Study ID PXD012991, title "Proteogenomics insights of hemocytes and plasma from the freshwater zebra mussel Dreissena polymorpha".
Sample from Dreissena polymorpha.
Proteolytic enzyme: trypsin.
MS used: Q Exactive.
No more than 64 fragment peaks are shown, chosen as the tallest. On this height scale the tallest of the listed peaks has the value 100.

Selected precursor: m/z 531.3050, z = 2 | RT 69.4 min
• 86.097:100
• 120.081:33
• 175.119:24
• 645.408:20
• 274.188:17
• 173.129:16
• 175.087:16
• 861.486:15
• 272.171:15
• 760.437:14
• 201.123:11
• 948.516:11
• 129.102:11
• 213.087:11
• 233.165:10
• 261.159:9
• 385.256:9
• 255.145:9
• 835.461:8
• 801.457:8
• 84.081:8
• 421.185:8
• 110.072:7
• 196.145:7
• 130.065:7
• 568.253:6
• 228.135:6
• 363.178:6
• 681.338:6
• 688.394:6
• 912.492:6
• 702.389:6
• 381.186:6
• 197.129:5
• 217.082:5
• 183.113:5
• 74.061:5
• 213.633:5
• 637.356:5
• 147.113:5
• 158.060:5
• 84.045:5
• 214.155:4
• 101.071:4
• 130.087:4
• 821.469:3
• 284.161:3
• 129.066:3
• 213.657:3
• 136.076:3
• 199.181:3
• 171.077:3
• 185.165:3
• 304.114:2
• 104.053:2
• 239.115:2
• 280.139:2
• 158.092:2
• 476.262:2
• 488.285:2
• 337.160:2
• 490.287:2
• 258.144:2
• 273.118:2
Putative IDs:
- LSTDLFLPR - high
PTMs: none; Elemental formula: C49H80N12O14; Theoretical neutral mass: 1060.5917 Da; Intensity explained: 58%; Protein: Sema domain-containing protein (DPMN_017319, A0A9D4S779); Position in protein: 1266-1274; Stretches of unproven order: L5-F6
Peak identities: 74.061 [imm. T], 86.097 [imm. L/I], 120.081 [imm. F], 158.092 [y1-NH3], 173.129 [a2], 175.119 [y1], 183.113 [b2-H2O], 201.123 [b2], 217.082 [int(TD)], 233.165 [int(LF-CO)], 255.145 [y2-NH3], 261.159 [int(LF)], 272.171 [y2], 284.161 [b3-H2O], 304.114 [int(STD)], 385.256 [y3], 645.408 [y5], 760.437 [y6], 861.486 [y7], 948.516 [y8]